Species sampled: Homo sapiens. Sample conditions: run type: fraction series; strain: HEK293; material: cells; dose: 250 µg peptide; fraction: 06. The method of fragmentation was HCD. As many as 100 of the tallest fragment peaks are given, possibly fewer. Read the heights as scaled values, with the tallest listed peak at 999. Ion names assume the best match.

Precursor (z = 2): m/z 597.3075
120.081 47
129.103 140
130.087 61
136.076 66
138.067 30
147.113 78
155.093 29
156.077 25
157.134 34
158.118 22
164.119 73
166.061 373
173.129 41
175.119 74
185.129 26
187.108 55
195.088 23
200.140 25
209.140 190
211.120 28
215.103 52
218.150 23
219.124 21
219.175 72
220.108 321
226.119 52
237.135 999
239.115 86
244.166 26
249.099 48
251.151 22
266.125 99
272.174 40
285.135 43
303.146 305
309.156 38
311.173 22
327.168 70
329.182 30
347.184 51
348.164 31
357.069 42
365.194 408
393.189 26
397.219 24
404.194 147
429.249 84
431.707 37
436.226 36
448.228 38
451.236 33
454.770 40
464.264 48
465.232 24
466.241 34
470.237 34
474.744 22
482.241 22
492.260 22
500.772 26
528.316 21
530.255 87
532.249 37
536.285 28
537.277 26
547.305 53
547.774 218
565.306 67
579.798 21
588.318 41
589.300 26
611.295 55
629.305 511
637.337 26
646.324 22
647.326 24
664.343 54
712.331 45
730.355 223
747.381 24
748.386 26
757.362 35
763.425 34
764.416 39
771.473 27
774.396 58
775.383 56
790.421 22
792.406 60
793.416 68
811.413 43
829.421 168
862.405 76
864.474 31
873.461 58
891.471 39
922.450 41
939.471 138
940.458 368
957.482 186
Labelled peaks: {"303.146": "y2", "404.194": "y3", "532.249": "y4", "629.305": "y5", "730.355": "y6", "829.421": "y7", "957.482": "y8", "547.774": "y9^2", "237.135": "b2", "365.194": "b3", "464.264": "b4", "565.306": "b5", "790.421": "b7", "891.471": "b8", "285.135": "y2-H2O", "611.295": "y5-H2O", "811.413": "y7-H2O", "939.471": "y8-H2O", "940.458": "y8-NH3", "470.237": "y8-H2O^2", "219.124": "b2-H2O", "347.184": "b3-H2O", "348.164": "b3-NH3", "547.305": "b5-H2O", "873.461": "b8-H2O", "209.140": "a2", "211.120": "internal TH-CO", "226.119": "internal PQ", "239.115": "internal TH", "266.125": "internal HQ", "309.156": "internal TPQ-H2O", "311.173": "internal QVT-H2O", "327.168": "internal TPQ", "329.182": "internal QVT", "466.241": "internal HQVT", "120.081": "imm(F)"}
Peptide: VHQVTPQTHF [0.99]
Chemical formula: C54H80N16O15; Monoisotopic mass: 1192.5989 Da; Precursor mass error: +1.3 ppm; Backbone bonds with an ion: 8 of 9; Taxon: Homo sapiens; Neutral mass: 1192.600 Da; Residues whose order the peaks leave open: H9-F10